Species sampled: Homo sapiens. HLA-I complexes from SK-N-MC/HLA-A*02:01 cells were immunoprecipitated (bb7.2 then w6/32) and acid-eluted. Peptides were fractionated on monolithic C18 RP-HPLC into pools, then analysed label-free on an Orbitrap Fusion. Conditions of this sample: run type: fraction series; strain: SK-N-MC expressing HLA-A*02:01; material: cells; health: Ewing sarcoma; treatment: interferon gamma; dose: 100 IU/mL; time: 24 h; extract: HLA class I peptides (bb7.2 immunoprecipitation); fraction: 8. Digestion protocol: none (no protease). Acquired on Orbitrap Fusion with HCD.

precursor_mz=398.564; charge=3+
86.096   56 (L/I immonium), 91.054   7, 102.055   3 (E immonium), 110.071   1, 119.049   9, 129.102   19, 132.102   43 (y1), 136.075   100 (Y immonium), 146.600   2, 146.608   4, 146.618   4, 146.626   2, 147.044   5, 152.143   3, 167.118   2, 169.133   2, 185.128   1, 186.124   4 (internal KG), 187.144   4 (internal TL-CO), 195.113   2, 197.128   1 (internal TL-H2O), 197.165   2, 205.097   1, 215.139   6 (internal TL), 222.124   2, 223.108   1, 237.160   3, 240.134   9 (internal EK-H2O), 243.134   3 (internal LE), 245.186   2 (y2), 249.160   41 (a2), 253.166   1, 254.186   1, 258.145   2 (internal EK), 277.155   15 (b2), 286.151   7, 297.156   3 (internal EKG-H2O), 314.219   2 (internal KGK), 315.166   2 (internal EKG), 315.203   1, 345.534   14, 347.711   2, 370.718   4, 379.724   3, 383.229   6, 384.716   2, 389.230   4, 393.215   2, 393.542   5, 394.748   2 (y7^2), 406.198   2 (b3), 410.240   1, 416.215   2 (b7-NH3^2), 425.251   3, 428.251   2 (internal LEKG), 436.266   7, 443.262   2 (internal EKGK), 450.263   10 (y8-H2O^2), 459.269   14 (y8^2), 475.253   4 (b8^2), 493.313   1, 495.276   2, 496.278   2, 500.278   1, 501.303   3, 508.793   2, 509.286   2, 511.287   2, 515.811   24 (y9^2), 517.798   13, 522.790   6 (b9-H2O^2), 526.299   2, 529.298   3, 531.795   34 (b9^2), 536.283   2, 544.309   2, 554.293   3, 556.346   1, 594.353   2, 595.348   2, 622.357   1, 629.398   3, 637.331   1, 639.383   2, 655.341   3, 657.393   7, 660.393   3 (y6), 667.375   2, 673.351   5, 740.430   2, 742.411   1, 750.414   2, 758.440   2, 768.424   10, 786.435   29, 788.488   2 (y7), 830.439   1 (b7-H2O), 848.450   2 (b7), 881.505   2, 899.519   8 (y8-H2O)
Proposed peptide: YLEKGKETLL
Reliability: confident
Lower-ranked matches: -
Chemical formula: C55H92N12O17
Theoretical neutral mass: 1192.6703 Da
Matched intensity: 62%
Backbone bonds with an ion: 7 of 9
Taxon: Homo sapiens
Order not shown by the fragments: G5-E7